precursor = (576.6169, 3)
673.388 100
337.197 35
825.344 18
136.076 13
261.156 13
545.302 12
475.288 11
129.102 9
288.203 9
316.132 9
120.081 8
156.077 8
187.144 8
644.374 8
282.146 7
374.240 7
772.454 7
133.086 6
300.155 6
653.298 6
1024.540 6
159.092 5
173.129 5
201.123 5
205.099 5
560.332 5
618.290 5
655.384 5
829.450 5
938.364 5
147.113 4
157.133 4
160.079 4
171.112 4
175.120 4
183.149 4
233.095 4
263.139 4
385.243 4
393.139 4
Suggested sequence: MTTVGYGDMVPTTIGGK
Conf.: 99%
Mods: none
Chemical formula: C74H122N18O25S2
Mass error: +1.1 ppm
Explained intensity: 71%
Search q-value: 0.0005
Protein: Potassium voltage-gated channel subfamily A member 2 (Kcna2, P63141)
Position in protein: 372-388
Measured neutral mass: 1726.829 Da
Order not shown by the fragments: M1-T2, T3-Y6, G7-D8, P11-T12
Peak identities: y_7 = 673.388; y_7 2+ = 337.197; b_8 = 825.344; imm(Y) = 136.076; y_3 = 261.156; y_5 = 475.288; y_1-H2O = 129.102; b_3-H2O = 316.132; internal PTT-H2O = 282.146; y_4 = 374.240; y_8 = 772.454; internal PTT = 300.155; b_6 = 653.298; internal TV-CO = 173.129; internal TV = 201.123; a_2 = 205.099; y_7-H2O = 655.384; y_1 = 147.113; internal IG = 171.112; b_2 = 233.095; internal GYGD = 393.139

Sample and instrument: The sample comes from Mus musculus. Sample details: material: brain. Protease used: trypsin. Acquisition was done on Q Exactive.